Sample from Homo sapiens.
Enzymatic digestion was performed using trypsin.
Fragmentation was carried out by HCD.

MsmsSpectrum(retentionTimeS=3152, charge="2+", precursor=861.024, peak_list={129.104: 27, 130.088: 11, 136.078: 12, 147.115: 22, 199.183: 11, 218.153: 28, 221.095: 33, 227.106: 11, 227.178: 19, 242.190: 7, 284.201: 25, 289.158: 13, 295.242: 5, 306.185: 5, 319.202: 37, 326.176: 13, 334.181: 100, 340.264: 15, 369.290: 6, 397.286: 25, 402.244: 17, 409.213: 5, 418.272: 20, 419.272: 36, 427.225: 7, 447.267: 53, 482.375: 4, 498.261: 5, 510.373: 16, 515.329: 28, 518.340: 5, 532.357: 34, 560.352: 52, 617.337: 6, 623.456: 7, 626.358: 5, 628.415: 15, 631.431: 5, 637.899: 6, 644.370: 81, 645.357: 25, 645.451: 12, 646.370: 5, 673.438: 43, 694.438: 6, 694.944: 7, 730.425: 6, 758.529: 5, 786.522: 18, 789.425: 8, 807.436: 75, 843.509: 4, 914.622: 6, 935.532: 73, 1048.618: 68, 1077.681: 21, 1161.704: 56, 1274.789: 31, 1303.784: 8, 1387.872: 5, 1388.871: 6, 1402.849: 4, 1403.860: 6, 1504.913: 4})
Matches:
  YGLLLLLKYPEVTAK [secure, 99%]
Mods: none | Theoretical neutral mass: 1720.0175 Da | Intensity explained: 86% | Source protein: Cytochrome P450 2C18 (CYP2C18, P33260) | Protein positions: 308-322 | Residues the ladder does not order: Y1-G2, P10-E11
Annotated peaks: 129.104 [y1-H2O+], 130.088 [y1-NH3+], 136.078 [immonium Y], 147.115 [y1+], 199.183 [int(LL-CO)], 218.153 [y2+], 221.095 [b2+], 227.106 [int(PE)], 227.178 [int(LL)], 242.190 [int(LK)], 284.201 [int(GLL)], 306.185 [a3+], 319.202 [y3+], 326.176 [int(PEV)], 334.181 [b3+], 340.264 [int(LLL)], 397.286 [int(GLLL)], 418.272 [y4+], 419.272 [a4+], 427.225 [int(PEVT)], 447.267 [b4+], 498.261 [int(PEVTA)], 518.340 [int(LLKY)], 532.357 [a5+], 560.352 [b5+], 626.358 [y6-H2O+], 637.899 [y11++], 644.370 [y6+], 673.438 [b6+], 694.438 [y12++], 694.944 [y12++ 13C], 758.529 [a7+], 786.522 [b7+], 789.425 [y7-H2O+], 807.436 [y7+], 914.622 [b8+], 935.532 [y8+], 1048.618 [y9+], 1077.681 [b9+], 1161.704 [y10+], 1274.789 [y11+], 1303.784 [b11+], 1387.872 [y12+], 1388.871 [y12+ 13C], 1402.849 [b12+], 1403.860 [b12+ 13C]